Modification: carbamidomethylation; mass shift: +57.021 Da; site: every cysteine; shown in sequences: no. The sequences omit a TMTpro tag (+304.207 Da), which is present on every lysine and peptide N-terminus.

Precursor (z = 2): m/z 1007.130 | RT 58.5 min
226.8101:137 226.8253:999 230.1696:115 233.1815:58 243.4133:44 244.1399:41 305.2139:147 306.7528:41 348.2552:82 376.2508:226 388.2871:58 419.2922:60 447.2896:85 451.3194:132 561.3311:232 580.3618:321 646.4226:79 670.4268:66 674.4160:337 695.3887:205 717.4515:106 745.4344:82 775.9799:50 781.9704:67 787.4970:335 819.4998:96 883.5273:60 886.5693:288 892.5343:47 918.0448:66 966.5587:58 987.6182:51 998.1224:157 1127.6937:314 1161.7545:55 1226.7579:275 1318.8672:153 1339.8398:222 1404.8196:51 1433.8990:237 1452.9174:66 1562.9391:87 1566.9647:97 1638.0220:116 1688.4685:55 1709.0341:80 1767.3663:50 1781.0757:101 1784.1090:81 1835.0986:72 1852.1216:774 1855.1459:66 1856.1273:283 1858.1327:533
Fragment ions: 451.3194 = y(1) +K, 580.3618 = y(2) +E, 695.3887 = y(3) +D, 1127.6937 = y(4) +K, 1226.7579 = y(5) +V, 1339.8398 = y(6) +I, 670.4268 = y(6)^2, 1452.9174 = y(7) +I, 1566.9647 = y(8) +N, 1638.0220 = y(9) +A, 819.4998 = y(9)^2, 376.2508 = b(1) +A, 447.2896 = b(2) +A, 561.3311 = b(3) +N, 674.4160 = b(4) +I, 787.4970 = b(5) +I, 886.5693 = b(6) +V, 1318.8672 = b(7) +K, 1433.8990 = b(8) +D, 717.4515 = b(8)^2, 1562.9391 = b(9) +E, 781.9704 = b(9)^2, 348.2552 = a(1), 419.2922 = a(2), 646.4226 = a(4), 998.1224 = precursor-18^2, 305.2139 = tag ion
Proposed peptides: {"AANIIVKDEK": "firm"}
Modified residues: only the fixed ones
Chemical formula: C72[13C]21H160N16[15N]6O25
Matched intensity: 53%
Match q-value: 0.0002
Measured neutral mass: 2012.245 Da

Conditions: Digested with trypsin. Tandem mass spectra were obtained on Orbitrap Fusion Lumos.